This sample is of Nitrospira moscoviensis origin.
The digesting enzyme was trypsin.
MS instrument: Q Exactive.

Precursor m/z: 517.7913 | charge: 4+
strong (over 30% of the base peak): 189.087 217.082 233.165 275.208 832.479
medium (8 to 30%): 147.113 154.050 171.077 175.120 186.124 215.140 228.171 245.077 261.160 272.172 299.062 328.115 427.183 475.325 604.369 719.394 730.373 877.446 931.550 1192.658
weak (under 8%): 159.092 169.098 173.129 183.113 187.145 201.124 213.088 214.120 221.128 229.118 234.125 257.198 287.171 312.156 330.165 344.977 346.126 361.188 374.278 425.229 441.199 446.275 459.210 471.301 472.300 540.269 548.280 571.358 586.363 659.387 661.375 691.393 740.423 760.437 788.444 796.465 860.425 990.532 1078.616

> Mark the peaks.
{"147.113": "y1 +K", "275.208": "y2 +K", "374.278": "y3 +V", "475.325": "y4 +T", "604.369": "y5 +E", "719.394": "y6 +D", "832.479": "y7 +L", "931.550": "y8 +V", "1078.616": "y9 +F", "1192.658": "y10 +N", "796.465": "y14²⁺", "261.160": "b2 +FI", "990.532": "b9", "257.198": "y2-H2O", "586.363": "y5-H2O", "730.373": "b7-H2O", "233.165": "a2", "173.129": "internal IS-CO", "183.113": "internal IS-H2O", "186.124": "internal GK", "187.145": "internal LT-CO", "189.087": "internal SE-CO", "201.124": "internal IS", "215.140": "internal LT", "217.082": "internal SE", "228.171": "internal VK", "229.118": "internal LD", "245.077": "internal DE", "287.171": "internal TGK", "312.156": "internal ISE-H2O", "328.115": "internal DET-H2O", "330.165": "internal ISE", "346.126": "internal DET", "361.188": "internal NFV", "459.210": "internal LDET"}

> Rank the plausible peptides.
FISELTGKNFVLDETVKK 99%